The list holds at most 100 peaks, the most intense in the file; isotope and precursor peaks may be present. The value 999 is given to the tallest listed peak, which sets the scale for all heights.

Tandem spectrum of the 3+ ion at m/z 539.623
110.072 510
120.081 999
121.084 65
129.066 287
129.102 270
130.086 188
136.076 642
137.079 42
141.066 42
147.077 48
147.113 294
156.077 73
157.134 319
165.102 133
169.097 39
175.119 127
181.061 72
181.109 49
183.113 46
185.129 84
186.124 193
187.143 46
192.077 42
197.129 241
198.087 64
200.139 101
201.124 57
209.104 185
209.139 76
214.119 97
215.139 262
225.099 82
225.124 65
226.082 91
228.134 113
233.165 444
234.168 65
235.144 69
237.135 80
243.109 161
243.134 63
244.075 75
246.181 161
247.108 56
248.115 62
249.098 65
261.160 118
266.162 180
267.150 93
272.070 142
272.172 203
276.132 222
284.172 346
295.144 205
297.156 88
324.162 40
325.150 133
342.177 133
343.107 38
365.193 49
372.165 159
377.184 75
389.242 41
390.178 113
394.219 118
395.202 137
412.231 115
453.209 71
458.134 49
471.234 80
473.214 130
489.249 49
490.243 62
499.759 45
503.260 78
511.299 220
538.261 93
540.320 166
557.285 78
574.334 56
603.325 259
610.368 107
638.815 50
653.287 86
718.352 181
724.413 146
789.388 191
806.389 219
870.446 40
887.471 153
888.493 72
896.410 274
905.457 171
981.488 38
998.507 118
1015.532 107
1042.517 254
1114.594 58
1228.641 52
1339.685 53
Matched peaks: imm. H (110.072); imm. F (120.081); imm. F 13C (121.084); y1-H2O (129.102); y1-NH3 (130.086); imm. Y (136.076); imm. Y 13C (137.079); y1 (147.113); a2 (233.165); a2 13C (234.168); b2 (261.160); y2-H2O (266.162); y2 (284.172); internal QNV (342.177); internal VQH (365.193); internal YNV (377.184); internal FQN (390.178); y3-H2O (394.219); y3-NH3 (395.202); y3 (412.231); internal FQNV (489.249); y8-NH3²⁺ (499.759); b4 (503.260); y4 (511.299); y5 (610.368); y6 (724.413); y7-NH3 (870.446); y7 (887.471); y8-NH3 (998.507); y8 (1015.532); y9 (1114.594); y10 (1228.641); y11-NH3 (1339.685)
Proposed peptides:
1. IFQNVQYNVVQHK - 99%
Chemical formula: C74H113N21O20
Theoretical neutral mass: 1615.8471 Da
Explained intensity: 44%

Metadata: Species listed for the study: Spodoptera frugiperda and Trichoplusia ni. Conditions of this sample: strain: Sf21; material: cells; extract: tryptic peptides, high pH reversed-phase prefractionated; method: MaxQuant Andromeda peak list, HCD FTMS. Enzyme: trypsin. These are deconvoluted peaks, so an ion of higher charge, the precursor included, can appear at its 1+ m/z.